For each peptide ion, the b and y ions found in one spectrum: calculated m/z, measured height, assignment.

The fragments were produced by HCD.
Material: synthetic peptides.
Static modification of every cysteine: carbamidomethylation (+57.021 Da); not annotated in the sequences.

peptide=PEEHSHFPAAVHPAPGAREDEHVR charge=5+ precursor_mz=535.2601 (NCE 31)
175.119	7	y1
219.110	2	y5 3+
227.103	6	b2
356.145	2	b3
359.151	21	b6 2+
389.195	10	y10 3+
411.246	2	y3
412.874	1	y11 3+
432.685	17	b7 2+
445.225	19	y12 3+
447.211	9	b12 3+
479.562	2	b13 3+
490.911	13	y13 3+
493.204	2	b4
503.241	9	b14 3+
516.730	9	b9 2+
534.763	17	y9 2+
540.289	7	y4
547.613	4	y15 3+
552.249	26	b10 2+
571.292	8	y16 3+
583.289	86	y10 2+
601.783	13	b11 2+
603.643	63	y17 3+
618.808	12	y11 2+
652.666	10	y18 3+
655.316	3	y5
667.334	100	y12 2+
670.313	9	b12 2+
717.295	11	b6
727.363	3	y20 3+
735.863	19	y13 2+
785.398	4	y14 2+
820.916	3	y15 2+
856.435	4	y16 2+
864.363	7	b7
904.961	3	y17 2+
1103.490	2	b10
1202.559	7	b11

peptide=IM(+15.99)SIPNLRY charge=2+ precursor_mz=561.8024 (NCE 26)
182.081	1	y1
261.127	29	b2
331.685	1	y5 2+
338.182	2	y2
348.159	18	b3
388.227	1	y6 2+
451.266	1	y3
461.243	12	b4
471.266	3	b8 2+
505.260	12	y8 2+
565.309	2	y4
662.362	100	y5
672.339	1	b6
775.446	8	y6
785.423	1	b7
862.478	74	y7
941.524	1	b8
1009.514	7	y8

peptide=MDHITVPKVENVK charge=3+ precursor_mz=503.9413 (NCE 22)
147.113	17	y1
246.181	2	y2
247.075	19	b2
294.671	5	y5 2+
349.171	2	b6 2+
360.224	4	y3
384.134	22	b3
397.697	2	b7 2+
407.245	100	y7 2+
456.779	7	y8 2+
461.744	5	b8 2+
489.267	20	y4
497.218	14	b4
507.303	34	y9 2+
511.279	7	b9 2+
563.845	43	y10 2+
575.800	3	b10 2+
588.335	34	y5
598.265	10	b5
632.375	71	y11 2+
682.356	10	b12 2+
689.888	77	y12 2+
697.334	29	b6
716.430	8	y6
794.387	2	b7
813.483	18	y7
1013.599	2	y9

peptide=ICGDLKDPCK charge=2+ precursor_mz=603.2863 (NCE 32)
147.113	8	y1
274.122	20	b2
307.143	13	y2
331.143	2	b3
380.705	1	y6 2+
404.196	100	y3
438.218	1	y7 2+
446.170	14	b4
450.218	1	b8 2+
466.729	4	y8 2+
519.223	12	y4
546.744	51	y9 2+
559.254	3	b5
647.318	9	y5
687.349	2	b6
760.402	12	y6
802.376	30	b7
875.429	5	y7
899.429	1	b8
932.451	46	y8
1059.460	2	b9
1092.481	17	y9

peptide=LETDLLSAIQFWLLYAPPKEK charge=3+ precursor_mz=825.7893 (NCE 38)
147.113	5	y1
243.134	6	b2
459.209	4	b4
501.303	13	y4
572.293	5	b5
598.356	100	y5
669.393	19	y6
832.456	14	y7
843.446	4	b8
945.540	12	y8
1058.625	9	y9
1244.704	8	y10
1391.772	7	y11

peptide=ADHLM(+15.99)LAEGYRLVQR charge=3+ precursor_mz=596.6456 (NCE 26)
175.119	8	y1
187.071	4	b2
303.178	2	y2
324.130	58	b3
336.219	1	y5 2+
402.246	2	y3
437.214	25	b4
446.262	43	y7 2+
477.721	1	b9 2+
510.783	8	y8 2+
515.330	3	y4
546.301	24	y9 2+
584.250	12	b5
602.844	39	y10 2+
637.303	4	b11 2+
676.361	88	y11 2+
693.845	2	b12 2+
697.334	6	b6
732.903	100	y12 2+
743.380	4	b13 2+
768.371	5	b7
801.433	14	y13 2+
807.409	6	b14 2+
858.946	1	y14 2+
897.413	9	b8

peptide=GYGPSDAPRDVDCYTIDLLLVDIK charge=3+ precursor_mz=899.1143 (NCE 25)
147.113	15	y1
221.092	19	b2
260.197	21	y2
278.114	18	b3
375.224	32	y3
407.276	4	y7 2+
474.292	30	y4
571.855	7	y10 2+
587.376	39	y5
615.773	8	b12 2+
648.262	7	b7
695.788	17	b13 2+
700.460	35	y6
777.320	16	b14 2+
813.544	27	y7
827.844	26	b15 2+
884.386	6	b16 2+
928.571	100	y8
941.899	20	b17 2+
998.441	13	b18 2+
1024.540	35	y17 2+
1041.655	58	y9
1054.983	7	b19 2+
1060.059	27	y18 2+
1111.525	9	b20 2+
1117.572	20	y19 2+
1142.703	49	y10
1161.088	23	y20 2+
1209.615	22	y21 2+
1218.573	8	b22 2+
1230.539	12	b12
1238.125	38	y22 2+
1305.766	11	y11

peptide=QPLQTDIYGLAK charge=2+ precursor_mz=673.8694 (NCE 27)
147.113	23	y1
218.150	46	y2
226.119	3	b2
331.234	8	y3
339.203	35	b3
388.255	35	y4
467.261	2	b4
504.772	9	y9 2+
551.319	42	y5
561.314	10	y10 2+
609.840	12	y11 2+
664.403	26	y6
683.336	1	b6
779.430	54	y7
796.420	1	b7
880.477	100	y8
1008.536	19	y9
1016.505	2	b9
1121.620	22	y10
1129.589	1	b10
1200.626	2	b11
1218.673	2	y11

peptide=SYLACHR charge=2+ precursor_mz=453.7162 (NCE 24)
175.119	8	y1
251.103	69	b2
272.126	5	y4 2+
312.178	9	y2
328.668	50	y5 2+
364.187	19	b3
410.200	19	y6 2+
435.224	5	b4
472.209	36	y3
543.246	100	y4
656.330	98	y5
732.313	2	b6
819.393	2	y6

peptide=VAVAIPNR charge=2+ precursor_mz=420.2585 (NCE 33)
171.113	79	b2
175.119	30	y1
250.153	6	y4 2+
270.181	22	b3
341.218	7	b4
386.215	80	y3
499.299	39	y4
570.336	100	y5
669.404	68	y6
740.441	33	y7

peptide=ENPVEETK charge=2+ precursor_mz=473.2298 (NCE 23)
147.113	5	y1
244.093	23	b2
248.160	10	y2
351.687	100	y6 2+
377.203	10	y3
408.709	3	y7 2+
506.246	25	y4
605.314	6	y5
702.367	80	y6